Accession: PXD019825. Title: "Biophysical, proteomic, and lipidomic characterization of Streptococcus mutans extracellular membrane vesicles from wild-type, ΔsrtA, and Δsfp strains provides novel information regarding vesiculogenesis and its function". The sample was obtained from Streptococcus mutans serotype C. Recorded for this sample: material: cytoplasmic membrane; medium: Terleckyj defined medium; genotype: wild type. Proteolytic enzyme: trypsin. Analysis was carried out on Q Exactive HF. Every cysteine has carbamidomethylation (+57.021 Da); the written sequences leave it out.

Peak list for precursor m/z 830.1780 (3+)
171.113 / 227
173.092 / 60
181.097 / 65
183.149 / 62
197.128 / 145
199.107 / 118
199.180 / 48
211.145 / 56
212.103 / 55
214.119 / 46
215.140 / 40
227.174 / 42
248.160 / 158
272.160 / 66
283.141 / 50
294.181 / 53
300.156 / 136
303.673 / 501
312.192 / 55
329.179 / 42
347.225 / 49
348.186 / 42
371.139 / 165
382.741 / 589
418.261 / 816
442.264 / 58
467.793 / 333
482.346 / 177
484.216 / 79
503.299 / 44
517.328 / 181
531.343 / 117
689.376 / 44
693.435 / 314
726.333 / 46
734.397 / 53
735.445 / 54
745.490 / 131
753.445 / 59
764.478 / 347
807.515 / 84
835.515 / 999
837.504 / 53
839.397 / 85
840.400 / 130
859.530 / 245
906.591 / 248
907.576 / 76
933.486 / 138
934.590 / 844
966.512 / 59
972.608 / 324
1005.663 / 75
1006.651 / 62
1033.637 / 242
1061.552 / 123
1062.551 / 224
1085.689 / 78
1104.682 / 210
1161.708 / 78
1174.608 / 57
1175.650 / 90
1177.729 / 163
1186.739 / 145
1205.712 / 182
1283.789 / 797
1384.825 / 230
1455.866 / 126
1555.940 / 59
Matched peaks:
y2 +TK	248.16
y4 +GL	418.26
y5 +I	531.34
y7 +TL	745.49
y8 +N	859.53
y9 +I	972.61
y10 +L	1085.69
y11 +T	1186.74
y12 +P	1283.79
y13 +T	1384.83
y14 +A	1455.87
b4	482.35
b6 +PN	693.44
b6 2+	347.23
b7 +A	764.48
b7 2+	382.74
b8 +A	835.52
b9 +V	934.59
b9 2+	467.79
b10 +V	1033.64
b10 2+	517.33
b11 +A	1104.68
a8	807.52
a9	906.59
internal AV	171.11
internal AT	173.09
internal TP-H2O	181.10
internal IP-CO	183.15
internal TL-H2O	197.13
internal TP	199.11
internal II-CO	199.18
internal IP	211.15
internal PN	212.10
internal TL	215.14
internal II	227.17
internal VAT	272.16
internal PNA	283.14
internal PTL-H2O	294.18
internal TPT	300.16
internal PTL	312.19
internal INT	329.18
internal TLIN	442.26
Candidate sequences: {"RVIIPNAAVVATPTLINTLIGLTK": "secure, 99%"}
Modifications: none
Molecular formula: C114H202N30O31
Calculated monoisotopic mass: 2487.5152 Da
Precursor error: -1.2 ppm
Matched intensity: 77%
Backbone bonds with an ion: 16 of 23
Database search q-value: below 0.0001
Source protein: Amino acid ABC transporter permease (IGS65_005610, A0AAX1JZX6)
Protein positions: 169-192